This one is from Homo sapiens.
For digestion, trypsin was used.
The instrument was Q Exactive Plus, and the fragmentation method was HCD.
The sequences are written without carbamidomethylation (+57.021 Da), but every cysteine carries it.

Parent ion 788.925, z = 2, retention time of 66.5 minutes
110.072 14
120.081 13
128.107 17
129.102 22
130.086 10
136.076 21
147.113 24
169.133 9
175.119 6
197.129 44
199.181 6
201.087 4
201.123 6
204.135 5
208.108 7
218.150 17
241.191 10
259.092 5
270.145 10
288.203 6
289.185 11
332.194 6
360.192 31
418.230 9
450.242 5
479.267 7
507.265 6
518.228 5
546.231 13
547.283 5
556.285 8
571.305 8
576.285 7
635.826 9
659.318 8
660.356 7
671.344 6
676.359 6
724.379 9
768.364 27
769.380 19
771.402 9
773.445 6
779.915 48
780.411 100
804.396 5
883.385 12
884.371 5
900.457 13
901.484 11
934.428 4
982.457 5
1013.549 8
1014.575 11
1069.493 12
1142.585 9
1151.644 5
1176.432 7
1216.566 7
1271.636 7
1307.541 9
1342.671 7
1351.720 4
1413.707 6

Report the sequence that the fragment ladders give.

The precursor ion at m/z 788.925 carries charge 2+, so its neutral mass is 1575.835 Da.

y ladder as read from the C-terminus, with water plus a proton (19.018) as the base:
y1 147.113: +128.095 = K
y2 218.150: +71.037 = A
y3 289.185: +71.035 = A
y4 418.230: +129.045 = E
y5 547.283: +129.053 = E
y6 660.356: +113.073 = L/I
y7 773.445: +113.089 = L/I
y8 901.484: +128.039 = Q
y9 1014.575: +113.091 = L/I
y10 1151.644: +137.069 = H
y12 1351.720: +200.076 = maybe A + E; order not shown
Between the last y ion and the whole peptide (MH+): 225.12 = maybe P + Q; order not shown

Putting the steps together: [225.12][200.076]HLQLLEEAAK. This is not a full sequence. Leu and Ile weigh the same, so both are written L.

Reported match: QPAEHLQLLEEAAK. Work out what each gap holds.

The gap of 225.12 is QP, calculated 225.111.
The gap of 200.076 is AE, calculated 200.080.
The whole peptide comes to 1575.826 Da, against 1575.835 measured.

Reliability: secure
Assignments: 110.07: imm. H; 129.10: y1-H2O; 130.09: y1-NH3; 147.11: y1; 201.09: internal AE; 201.12: y2-NH3; 208.11: b2-H2O; 218.15: y2; 259.09: internal EE; 289.19: y3; 418.23: y4; 450.24: b8-H2O 2+; 507.27: b9-NH3 2+; 546.23: b5-NH3; 547.28: y5; 571.31: b10-H2O 2+; 635.83: b11-H2O 2+; 659.32: b6-NH3; 660.36: y6; 671.34: b12-H2O 2+; 676.36: y12 2+; 773.45: y7; 779.92: parent-H2O 2+; 780.41: parent-NH3 2+; 804.40: b7; 900.46: b8-NH3; 901.48: y8; 1013.55: b9-NH3; 1014.58: y9; 1142.59: b10-NH3; 1151.64: y10; 1271.64: b11-NH3; 1342.67: b12-NH3; 1351.72: y12; 1413.71: b13-NH3